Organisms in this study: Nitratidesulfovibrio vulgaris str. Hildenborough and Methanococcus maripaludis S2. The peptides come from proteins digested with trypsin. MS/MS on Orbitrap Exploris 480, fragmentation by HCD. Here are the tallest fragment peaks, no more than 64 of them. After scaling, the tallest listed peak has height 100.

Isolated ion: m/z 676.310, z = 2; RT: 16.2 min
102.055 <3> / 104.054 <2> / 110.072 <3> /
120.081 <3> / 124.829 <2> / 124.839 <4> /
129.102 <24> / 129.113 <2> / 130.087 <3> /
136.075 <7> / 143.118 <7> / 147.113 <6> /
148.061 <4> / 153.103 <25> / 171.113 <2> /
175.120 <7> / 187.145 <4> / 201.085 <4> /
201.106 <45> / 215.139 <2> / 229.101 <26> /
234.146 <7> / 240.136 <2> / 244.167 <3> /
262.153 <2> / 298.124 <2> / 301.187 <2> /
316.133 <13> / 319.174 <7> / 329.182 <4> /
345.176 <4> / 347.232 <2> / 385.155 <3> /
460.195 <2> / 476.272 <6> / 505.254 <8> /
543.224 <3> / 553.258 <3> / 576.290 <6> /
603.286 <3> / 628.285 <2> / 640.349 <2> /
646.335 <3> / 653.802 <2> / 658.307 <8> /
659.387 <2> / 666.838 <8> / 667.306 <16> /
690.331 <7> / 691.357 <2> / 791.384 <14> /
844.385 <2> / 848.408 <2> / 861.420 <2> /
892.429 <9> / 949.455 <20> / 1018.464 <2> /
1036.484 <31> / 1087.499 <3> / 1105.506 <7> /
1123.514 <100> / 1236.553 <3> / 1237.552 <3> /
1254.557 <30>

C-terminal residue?
R = arginine.

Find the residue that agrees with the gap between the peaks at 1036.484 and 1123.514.
The gap comes to 87.030. The residue that fits is serine (S), residue mass 87.032.

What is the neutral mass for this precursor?
Neutral mass = 2 × (m/z − 1.00728) = 1350.605 Da.

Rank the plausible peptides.
1) PMSSGTTNAWGSR 99%

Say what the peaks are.
104.054 imm. M; 129.113 imm. R; 175.120 y1; 201.106 a2; 229.101 b2; 262.153 y2; 298.124 b3-H2O; 316.133 b3; 319.174 y3; 385.155 b4-H2O; 505.254 y4; 543.224 b6-H2O; 553.258 y11-H2O 2+; 576.290 y5; 667.306 precursor-H2O 2+; 690.331 y6; 791.384 y7; 892.429 y8; 949.455 y9; 1018.464 y10-H2O; 1036.484 y10; 1105.506 y11-H2O; 1123.514 y11; 1236.553 y12-H2O; 1237.552 y12-H2O isotope; 1254.557 y12